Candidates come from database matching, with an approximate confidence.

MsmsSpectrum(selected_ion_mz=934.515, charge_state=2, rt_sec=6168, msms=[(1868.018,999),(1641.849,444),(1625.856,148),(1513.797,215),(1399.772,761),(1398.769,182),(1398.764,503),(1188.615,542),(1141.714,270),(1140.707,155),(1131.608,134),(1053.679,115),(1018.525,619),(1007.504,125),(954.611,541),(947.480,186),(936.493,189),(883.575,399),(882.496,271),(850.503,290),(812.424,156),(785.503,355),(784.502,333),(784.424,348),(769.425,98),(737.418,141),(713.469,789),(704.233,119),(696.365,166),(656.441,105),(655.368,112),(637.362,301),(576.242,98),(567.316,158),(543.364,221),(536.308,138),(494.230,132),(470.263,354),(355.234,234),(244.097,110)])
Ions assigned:
536.308,y4
784.424,y6
947.480,y7
1018.525,y8
1131.608,y9
1398.769,y12
1513.797,y13
1641.849,y14
355.234,b3
470.263,b4
567.316,b5
737.418,b7
850.503,b8
812.424,y14-H2O^2
1868.018,prec
First choice: LLQDPLGLAYFTEFLK
Probability correct: 0.99
Mods: none | Chemical formula: C91H138N18O24 | Cleavages seen: 9 of 15 | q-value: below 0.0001 | Species: Homo sapiens | Order taken from the database: L6-G7, F11-T12, E13-K16

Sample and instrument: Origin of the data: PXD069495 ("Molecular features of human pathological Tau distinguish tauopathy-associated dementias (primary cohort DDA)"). Sample from Homo sapiens. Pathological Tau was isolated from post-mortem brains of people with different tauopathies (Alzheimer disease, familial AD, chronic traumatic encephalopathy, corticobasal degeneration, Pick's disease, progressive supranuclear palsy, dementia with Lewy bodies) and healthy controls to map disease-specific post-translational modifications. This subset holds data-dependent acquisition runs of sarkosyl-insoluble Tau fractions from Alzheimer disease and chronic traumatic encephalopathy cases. Recorded for this sample: material: cerebral cortex; clinical group: chronic traumatic encephalopathy; extract: sarkosyl-insoluble fraction. Cleaved with trypsin. The instrument used was timsTOF Pro.